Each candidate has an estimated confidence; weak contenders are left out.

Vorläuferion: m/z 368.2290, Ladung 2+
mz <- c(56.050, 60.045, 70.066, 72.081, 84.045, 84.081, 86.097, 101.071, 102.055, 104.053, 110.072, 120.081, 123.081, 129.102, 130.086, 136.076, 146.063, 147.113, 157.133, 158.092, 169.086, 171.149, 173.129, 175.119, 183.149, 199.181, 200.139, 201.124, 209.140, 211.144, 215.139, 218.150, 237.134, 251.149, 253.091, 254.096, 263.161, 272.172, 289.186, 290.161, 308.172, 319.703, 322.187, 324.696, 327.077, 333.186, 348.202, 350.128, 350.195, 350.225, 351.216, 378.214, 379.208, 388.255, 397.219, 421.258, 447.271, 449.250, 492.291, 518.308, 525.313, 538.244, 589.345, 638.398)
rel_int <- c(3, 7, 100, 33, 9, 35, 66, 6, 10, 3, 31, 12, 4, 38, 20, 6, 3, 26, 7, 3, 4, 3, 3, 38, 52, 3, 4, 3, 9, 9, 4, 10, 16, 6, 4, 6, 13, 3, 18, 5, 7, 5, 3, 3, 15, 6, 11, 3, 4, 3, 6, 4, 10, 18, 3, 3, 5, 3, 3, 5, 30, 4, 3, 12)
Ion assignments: 147.113 y1; 218.150 y2; 289.186 y3; 388.255 y4; 525.313 y5; 263.161 y5²⁺; 638.398 y6; 319.703 y6²⁺; 211.144 b2; 348.202 b3; 447.271 b4; 518.308 b5; 589.345 b6; 129.102 y1-H2O; 130.086 y1-NH3; 200.139 y2-H2O; 201.124 y2-NH3; 183.149 a2; 209.140 HV-CO internal; 237.134 HV internal; 251.149 LH internal; 308.172 HVA internal; 379.208 HVAA internal; 421.258 LHVA internal; 70.066 immonium P; 72.081 immonium V; 84.081 immonium K-NH3; 86.097 immonium L/I; 110.072 immonium H
Peptide matches:
1) PLHVAAK (secure, 99%)
Elemental formula: C34H58N10O8
Theoretical neutral mass: 734.4439 Da
Precursor error: -0.6 ppm
Measured neutral mass: 734.443 Da

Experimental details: The analysed material came from Mus musculus. Sample conditions: material: whole brain lysate immunoprecipitate; treatment: anti-Gαo IP, GTPγS; dose: 100 µM nucleotide; extract: gel plug in-gel tryptic digest. The proteins were cleaved with trypsin. The data come from Q Exactive Plus.